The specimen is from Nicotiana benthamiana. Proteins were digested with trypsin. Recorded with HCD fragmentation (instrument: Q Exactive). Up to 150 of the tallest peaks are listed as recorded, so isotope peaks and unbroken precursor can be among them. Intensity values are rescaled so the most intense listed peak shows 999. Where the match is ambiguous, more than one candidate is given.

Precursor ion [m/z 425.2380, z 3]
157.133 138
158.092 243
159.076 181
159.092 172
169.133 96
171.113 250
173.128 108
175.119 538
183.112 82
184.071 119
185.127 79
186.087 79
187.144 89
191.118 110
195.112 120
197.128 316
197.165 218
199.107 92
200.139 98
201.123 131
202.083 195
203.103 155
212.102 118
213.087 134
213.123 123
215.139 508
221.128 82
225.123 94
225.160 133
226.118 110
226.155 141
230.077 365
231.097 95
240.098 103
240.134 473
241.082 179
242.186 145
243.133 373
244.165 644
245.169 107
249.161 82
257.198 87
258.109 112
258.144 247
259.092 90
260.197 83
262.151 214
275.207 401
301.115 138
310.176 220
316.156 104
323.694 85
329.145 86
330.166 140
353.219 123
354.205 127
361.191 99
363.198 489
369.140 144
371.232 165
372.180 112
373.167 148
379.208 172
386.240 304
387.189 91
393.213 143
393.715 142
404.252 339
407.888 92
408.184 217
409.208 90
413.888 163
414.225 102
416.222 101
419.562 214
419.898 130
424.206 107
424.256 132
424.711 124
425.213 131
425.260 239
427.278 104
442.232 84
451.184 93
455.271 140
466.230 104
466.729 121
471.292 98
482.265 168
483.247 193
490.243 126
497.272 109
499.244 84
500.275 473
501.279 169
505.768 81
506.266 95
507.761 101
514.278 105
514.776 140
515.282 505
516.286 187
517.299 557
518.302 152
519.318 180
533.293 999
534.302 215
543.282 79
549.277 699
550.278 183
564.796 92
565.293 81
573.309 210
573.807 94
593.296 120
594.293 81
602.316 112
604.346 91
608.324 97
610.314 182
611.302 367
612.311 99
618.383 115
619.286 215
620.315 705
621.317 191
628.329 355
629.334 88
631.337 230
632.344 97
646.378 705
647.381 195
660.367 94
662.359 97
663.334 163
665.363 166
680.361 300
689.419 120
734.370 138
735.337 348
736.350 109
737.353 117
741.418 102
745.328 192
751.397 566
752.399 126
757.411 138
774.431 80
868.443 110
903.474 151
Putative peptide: KLEEQLEEKK [99%]
Modifications: none; Formula: C55H96N14O20; Monoisotopic mass: 1272.6925 Da; Matched intensity: 30%; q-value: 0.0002; Residues whose order the peaks leave open: none
Ion assignments: y2 = 275.207, y3 = 404.252, y4 = 533.293, y5 = 646.378, y5++ = 323.694, y6 = 774.431, y7 = 903.474, y9++ = 573.309, b2 = 242.186, b3 = 371.232, b4 = 500.275, b5 = 628.329, b6 = 741.418, y2-H2O = 257.198, y3-H2O = 386.240, y4-H2O = 515.282, y4-H2O++ = 258.144, y6-NH3 = 757.411, y6-NH3++ = 379.208, y8-H2O++ = 507.761, y9-NH3++ = 564.796, b2-NH3 = 225.160, b3-H2O = 353.219, b3-NH3 = 354.205, b4-H2O = 482.265, b4-NH3 = 483.247, b5-H2O = 610.314, b5-NH3 = 611.302, prec-NH3+++ = 419.562, internal-LEE = 372.180, internal-EEK = 387.189, prec-NH3+++ isotope = 419.898, b4 isotope = 501.279, y4-H2O isotope = 516.286, y9-NH3++ isotope = 565.293, y9++ isotope = 573.807, b5 isotope = 629.334, y5 isotope = 647.381